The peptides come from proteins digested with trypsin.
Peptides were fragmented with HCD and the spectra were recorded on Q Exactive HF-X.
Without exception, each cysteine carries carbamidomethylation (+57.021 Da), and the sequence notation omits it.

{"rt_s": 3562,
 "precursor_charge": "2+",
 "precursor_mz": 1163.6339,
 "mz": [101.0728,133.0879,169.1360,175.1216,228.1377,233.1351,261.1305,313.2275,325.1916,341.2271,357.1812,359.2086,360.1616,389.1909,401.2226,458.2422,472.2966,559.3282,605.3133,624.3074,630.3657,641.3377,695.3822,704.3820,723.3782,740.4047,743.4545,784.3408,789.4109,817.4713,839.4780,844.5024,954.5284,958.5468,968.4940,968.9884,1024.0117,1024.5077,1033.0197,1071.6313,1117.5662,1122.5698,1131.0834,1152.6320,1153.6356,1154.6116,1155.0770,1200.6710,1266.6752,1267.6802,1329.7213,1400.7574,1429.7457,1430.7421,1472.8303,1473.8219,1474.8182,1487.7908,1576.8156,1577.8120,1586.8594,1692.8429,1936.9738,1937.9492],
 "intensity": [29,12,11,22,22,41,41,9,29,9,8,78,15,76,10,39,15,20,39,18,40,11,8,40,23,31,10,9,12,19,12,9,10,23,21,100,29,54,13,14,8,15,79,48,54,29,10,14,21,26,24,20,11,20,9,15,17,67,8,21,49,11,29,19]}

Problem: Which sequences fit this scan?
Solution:
1. AGVIEGNVVSAEEINTIASLPSR	99%

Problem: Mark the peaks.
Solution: 175.1216 = y1, 359.2086 = y3, 472.2966 = y4, 559.3282 = y5, 630.3657 = y6, 743.4545 = y7, 844.5024 = y8, 958.5468 = y9, 1071.6313 = y10, 1200.6710 = y11, 1329.7213 = y12, 1400.7574 = y13, 1487.7908 = y14, 1586.8594 = y15, 228.1377 = b3, 341.2271 = b4, 641.3377 = b7, 740.4047 = b8, 839.4780 = b9, 624.3074 = b7-NH3, 723.3782 = b8-NH3, 101.0728 = a2, 313.2275 = a4, 357.1812 = int. EIN
Probably mixed in: M[+15.9949]IQPFDFYNPTHIVFGPER, charge 2, m/z 1162.58; its peaks: 261.1305 = b2, 389.1909 = b3, 401.2226 = y3, 458.2422 = y4, 605.3133 = y5, 704.3820 = y6, 817.4713 = y7, 954.5284 = y8, 1152.6320 = y10, 1266.6752 = y11, 1429.7457 = y12, 1576.8156 = y13